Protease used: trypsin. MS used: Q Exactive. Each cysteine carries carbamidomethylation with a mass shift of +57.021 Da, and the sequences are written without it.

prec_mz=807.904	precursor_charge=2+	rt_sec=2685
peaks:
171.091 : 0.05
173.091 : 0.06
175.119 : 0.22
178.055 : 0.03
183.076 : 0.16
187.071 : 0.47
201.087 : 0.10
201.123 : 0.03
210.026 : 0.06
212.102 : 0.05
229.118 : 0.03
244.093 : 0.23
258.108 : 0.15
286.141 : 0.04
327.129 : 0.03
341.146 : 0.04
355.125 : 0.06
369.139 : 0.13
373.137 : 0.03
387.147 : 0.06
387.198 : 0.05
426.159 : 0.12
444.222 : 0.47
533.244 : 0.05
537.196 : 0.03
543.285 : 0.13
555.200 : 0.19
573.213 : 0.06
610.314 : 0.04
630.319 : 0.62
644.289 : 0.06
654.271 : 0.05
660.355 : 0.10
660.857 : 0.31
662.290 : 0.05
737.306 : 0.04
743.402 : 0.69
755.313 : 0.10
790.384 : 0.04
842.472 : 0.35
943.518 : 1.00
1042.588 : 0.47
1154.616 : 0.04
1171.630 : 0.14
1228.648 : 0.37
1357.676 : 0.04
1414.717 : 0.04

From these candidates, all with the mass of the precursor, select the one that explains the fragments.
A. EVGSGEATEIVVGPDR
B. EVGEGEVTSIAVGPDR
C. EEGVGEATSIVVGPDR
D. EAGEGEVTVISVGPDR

D, peptide EAGEGEVTVISVGPDR.

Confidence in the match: very strong, 99%
Explained peaks: 175.12 = y1; 387.20 = y3; 444.22 = y4; 543.29 = y5; 630.32 = y6; 743.40 = y7; 842.47 = y8; 943.52 = y9; 1042.59 = y10; 1171.63 = y11; 1228.65 = y12; 1414.72 = y14; 201.09 = b2; 258.11 = b3; 387.15 = b4; 573.21 = b6; 183.08 = b2-H2O; 369.14 = b4-H2O; 426.16 = b5-H2O; 555.20 = b6-H2O; 654.27 = b7-H2O; 755.31 = b8-H2O; 173.09 = a2; 187.07 = internal GE; 201.12 = internal VT; 229.12 = internal EV; 244.09 = internal GEG; 286.14 = internal GEV; 373.14 = internal GEGE